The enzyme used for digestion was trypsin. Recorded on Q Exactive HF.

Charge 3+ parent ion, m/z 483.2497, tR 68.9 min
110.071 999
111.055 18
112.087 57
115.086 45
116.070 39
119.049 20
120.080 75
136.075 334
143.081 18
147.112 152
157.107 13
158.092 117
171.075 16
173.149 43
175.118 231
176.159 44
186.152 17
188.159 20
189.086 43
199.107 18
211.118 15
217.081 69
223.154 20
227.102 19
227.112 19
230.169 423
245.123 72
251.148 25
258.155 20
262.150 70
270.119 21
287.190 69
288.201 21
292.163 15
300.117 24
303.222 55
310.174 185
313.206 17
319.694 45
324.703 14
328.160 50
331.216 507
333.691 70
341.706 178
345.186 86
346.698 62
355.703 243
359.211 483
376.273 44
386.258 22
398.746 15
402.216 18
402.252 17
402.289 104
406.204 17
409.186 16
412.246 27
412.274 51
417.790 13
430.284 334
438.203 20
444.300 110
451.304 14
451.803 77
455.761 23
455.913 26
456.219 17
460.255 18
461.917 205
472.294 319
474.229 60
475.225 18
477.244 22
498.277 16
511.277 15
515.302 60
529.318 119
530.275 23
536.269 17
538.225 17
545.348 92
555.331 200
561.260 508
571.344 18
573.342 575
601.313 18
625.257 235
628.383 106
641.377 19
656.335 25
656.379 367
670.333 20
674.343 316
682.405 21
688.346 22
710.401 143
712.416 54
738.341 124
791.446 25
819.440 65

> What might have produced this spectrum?
1. [TMT6plex]-ELTHLSEM[Oxidation]SR (0.99)

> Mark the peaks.
110.071: H immonium | 573.342: b3 | 561.260: y5-CH4SO | 331.216: a1 | 359.211: b1 | 230.169: cleaved tag | 472.294: b2 | 674.343: y6-CH4SO | 355.703: b4 2+ | 625.257: y5 | 175.118: y1 | 461.917: parent-CH4SO 3+ | 555.331: b3-H2O | 710.401: b4 | 738.341: y6 | 158.092: y1-NH3 | 444.300: a2 | 545.348: a3 | 345.186: y3-CH4SO | 245.123: y2-NH3 | 262.150: y2 | 217.081: internal SE | 346.698: b4-H2O 2+ | 474.229: y4-CH4SO | 112.087: R-NH3 immonium | 189.086: internal SE-CO | 412.246: b5 2+ | 251.148: internal HL | 455.761: b6 2+ | 477.244: parent-H2O 3+ | 682.405: a4 | 223.154: internal HL-CO | 438.203: y7 2+ | 536.269: y9-H2O 2+ | 406.204: y7-CH4SO 2+ | 538.225: y4 | 409.186: y3 | 511.277: b7-H2O 2+ | 157.107: y1-H2O